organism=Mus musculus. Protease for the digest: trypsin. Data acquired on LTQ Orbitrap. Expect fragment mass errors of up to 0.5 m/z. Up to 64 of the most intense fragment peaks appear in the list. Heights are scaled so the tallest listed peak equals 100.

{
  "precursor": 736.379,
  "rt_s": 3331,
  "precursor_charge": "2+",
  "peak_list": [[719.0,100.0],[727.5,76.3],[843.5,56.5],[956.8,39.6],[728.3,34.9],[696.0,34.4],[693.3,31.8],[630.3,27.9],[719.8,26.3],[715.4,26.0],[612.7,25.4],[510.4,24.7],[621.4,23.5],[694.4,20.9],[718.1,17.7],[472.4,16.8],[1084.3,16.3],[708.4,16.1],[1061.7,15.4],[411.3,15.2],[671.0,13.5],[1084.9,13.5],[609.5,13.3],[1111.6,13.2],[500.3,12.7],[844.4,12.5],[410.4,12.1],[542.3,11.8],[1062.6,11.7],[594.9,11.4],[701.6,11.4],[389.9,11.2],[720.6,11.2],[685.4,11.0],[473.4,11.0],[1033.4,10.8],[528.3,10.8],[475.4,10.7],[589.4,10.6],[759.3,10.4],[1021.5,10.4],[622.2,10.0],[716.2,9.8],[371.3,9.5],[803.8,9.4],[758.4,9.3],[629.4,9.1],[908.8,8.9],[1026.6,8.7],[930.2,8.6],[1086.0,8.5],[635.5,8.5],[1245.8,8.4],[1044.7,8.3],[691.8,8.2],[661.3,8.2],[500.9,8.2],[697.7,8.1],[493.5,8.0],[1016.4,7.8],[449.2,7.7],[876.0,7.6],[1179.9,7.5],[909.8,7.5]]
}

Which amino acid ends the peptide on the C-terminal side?
The residue is lysine (K).

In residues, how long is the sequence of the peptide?
It contains 14 residues.

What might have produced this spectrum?
1) DNTGQIFSVVSNGK(+6.02), almost certain, 99%

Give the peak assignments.
371.3 [b(4)-NH3], 411.3 [y(4)], 493.5 [y(5)-NH3], 510.4 [y(5)], 609.5 [y(6)], 629.4 [b(6)], 727.5 [parent-H2O^2], 758.4 [b(7)-H2O], 843.5 [y(8)], 844.4 [y(8) iso1], 956.8 [y(9)], 1061.7 [b(10)], 1062.6 [b(10) iso1]

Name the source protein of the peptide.
Thrombospondin-1 (Thbs1, P35441), residues 111 to 124.

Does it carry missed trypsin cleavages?
There are none.